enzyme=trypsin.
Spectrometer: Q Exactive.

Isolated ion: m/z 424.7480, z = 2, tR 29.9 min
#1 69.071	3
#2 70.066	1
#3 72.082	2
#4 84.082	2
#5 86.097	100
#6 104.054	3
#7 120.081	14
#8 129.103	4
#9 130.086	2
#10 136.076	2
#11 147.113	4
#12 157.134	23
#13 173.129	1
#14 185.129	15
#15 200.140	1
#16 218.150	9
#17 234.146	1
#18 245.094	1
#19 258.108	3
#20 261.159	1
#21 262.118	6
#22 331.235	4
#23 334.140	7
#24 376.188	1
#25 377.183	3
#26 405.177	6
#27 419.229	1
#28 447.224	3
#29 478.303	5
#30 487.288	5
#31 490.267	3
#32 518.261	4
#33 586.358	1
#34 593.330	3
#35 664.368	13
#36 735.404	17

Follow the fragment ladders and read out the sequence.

The uncharged mass of the precursor at m/z 424.7480 (2+) is 847.481 Da.

y-ion ladder, read starting at the C-terminus, from H2O plus a proton (19.018):
y1 147.113: +128.095 = K
y2 218.150: +71.037 = A
y3 331.235: +113.085 = L/I
y4 478.303: +147.068 = F
y5 593.330: +115.027 = D
y6 664.368: +71.038 = A
y7 735.404: +71.036 = A
Gap from the last y ion to MH+: 113.08 = L/I

b series (read from the N-terminus; start 1.007, a proton):
b2 185.129: +184.122 = maybe A + L/I; order not shown
b ion 518.261: +333.132 = maybe F + W, or M(+15.99) + W; order not shown
Final b -> MH+ less water: 312.22 = a mass that would fit R + R

Match = IAADFIAK, mass (calc.) = 847.480 Da. These steps cannot tell L from I.

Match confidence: 0.99
Fragment matches:
84.082  imm(K-NH3)
86.097  imm(L/I)
120.081  imm(F)
129.103  y1-H2O+
130.086  y1-NH3+
147.113  y1+
157.134  a2+
185.129  b2+
200.140  y2-H2O+
218.150  y2+
258.108  internal AAD
261.159  internal FI
331.235  y3+
334.140  internal ADF
376.188  internal DFI
405.177  internal AADF
447.224  internal ADFI
478.303  y4+
490.267  a5+
518.261  b5+
593.330  y5+
664.368  y6+
735.404  y7+